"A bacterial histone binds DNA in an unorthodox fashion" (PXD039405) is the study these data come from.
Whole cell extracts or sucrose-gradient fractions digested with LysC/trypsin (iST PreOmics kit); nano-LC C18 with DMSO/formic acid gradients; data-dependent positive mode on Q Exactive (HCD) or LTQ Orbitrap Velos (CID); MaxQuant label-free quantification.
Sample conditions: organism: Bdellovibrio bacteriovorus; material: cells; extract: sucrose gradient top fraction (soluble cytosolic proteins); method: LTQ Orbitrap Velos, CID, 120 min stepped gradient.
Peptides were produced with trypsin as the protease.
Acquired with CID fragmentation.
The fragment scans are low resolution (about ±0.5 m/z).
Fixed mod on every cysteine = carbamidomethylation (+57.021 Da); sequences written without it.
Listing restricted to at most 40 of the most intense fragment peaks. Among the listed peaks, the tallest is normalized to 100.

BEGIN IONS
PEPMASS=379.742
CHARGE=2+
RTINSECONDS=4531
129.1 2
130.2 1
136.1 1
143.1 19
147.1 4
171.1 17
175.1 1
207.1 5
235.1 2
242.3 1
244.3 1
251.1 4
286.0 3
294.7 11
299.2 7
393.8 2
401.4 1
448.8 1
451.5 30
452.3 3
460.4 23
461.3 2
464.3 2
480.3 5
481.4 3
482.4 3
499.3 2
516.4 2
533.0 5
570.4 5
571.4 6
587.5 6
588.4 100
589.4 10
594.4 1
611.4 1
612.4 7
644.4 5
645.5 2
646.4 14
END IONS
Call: GIQSLLK [90%]
Matched intensity: 66%
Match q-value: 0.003
Taxon: Bdellovibrio bacteriovorus
Precursor neutral mass: 757.469 Da
Residues whose order the peaks leave open: G1-I2, S4-L5
Fragment matches: {"a_2": 143.1, "y_1": 147.1, "b_2": 171.1, "y_5++": 294.7, "b_3": 299.2, "y_4": 460.4, "y_4 M+1": 461.3, "b_5": 499.3, "y_5-H2O": 570.4, "y_5-NH3": 571.4, "y_5": 588.4, "y_5 M+1": 589.4, "b_6": 612.4}